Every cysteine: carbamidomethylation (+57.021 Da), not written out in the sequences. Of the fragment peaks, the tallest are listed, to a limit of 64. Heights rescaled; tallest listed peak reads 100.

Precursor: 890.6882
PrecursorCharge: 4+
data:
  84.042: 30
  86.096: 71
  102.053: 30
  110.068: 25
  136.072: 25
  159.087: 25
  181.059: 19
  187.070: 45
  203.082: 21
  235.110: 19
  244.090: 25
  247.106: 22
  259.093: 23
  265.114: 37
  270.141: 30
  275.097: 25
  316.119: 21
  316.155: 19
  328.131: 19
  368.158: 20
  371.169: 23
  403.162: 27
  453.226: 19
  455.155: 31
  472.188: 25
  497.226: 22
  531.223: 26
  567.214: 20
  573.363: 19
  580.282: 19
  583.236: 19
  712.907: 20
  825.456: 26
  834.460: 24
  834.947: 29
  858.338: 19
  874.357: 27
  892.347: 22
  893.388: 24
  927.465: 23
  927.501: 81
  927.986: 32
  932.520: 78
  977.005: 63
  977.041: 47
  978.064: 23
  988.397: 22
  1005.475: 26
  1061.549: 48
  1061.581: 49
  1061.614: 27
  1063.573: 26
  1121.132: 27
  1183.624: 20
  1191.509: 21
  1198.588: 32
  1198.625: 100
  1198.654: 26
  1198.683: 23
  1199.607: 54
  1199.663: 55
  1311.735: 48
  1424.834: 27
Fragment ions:
imm(L/I): 86.096
a2: 265.114
b2-H2O: 275.097
int(HET): 368.158
int(QQN): 371.169
b3-H2O: 403.162
b4-H2O: 531.223
y5: 573.363
b7: 892.347
y15^2: 927.465
y8: 932.520
y16^2: 977.005
b8-NH3: 988.397
y9: 1061.549
b10: 1191.509
y10: 1198.588
Proposed peptide: EYQQNNDIGEESTVVWQDLIHETEEAITLR
Match confidence: fairly confident, 90%
Alternatives: none
Mods: none
Molecular formula: C153H235N41O57
Monoisotopic mass: 3558.6751 Da
Explained intensity: 28%
Cleavages seen: 8 of 29
From protein: Rab proteins geranylgeranyltransferase component A 2 (CHML, P26374)
Location: 61-90
Protein's organism: Homo sapiens
Residues whose order the peaks leave open: E1-D7, I8-E10, E11-V14, W16-I20, T23-E25, A26-R30

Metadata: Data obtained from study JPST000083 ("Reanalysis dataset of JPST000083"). Biological source: Homo sapiens. Conditions of this sample: strain: 414C2 induced pluripotent stem cell line; material: cells. Digested with trypsin. The spectra were recorded on TripleTOF 5600.